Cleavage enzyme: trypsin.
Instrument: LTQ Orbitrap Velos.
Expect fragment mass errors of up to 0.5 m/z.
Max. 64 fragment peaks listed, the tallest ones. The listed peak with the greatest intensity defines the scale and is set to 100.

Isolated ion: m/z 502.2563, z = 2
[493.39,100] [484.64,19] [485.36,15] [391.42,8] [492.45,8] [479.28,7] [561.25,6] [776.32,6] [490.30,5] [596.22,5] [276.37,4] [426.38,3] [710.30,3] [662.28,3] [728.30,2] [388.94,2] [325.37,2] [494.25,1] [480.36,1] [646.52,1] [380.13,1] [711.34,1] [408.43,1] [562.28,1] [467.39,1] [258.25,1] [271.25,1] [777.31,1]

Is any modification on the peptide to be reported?
No, none.

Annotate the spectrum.
490.30 y4
561.25 y5
662.28 y6
776.32 y7
728.30 b7
596.22 b6-17
710.30 b7-18
493.39 precursor-18^2+
562.28 y5 M+1
777.31 y7 M+1

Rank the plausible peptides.
QVNTAVDEK
Assignment confidence: 99%

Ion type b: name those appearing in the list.
b7.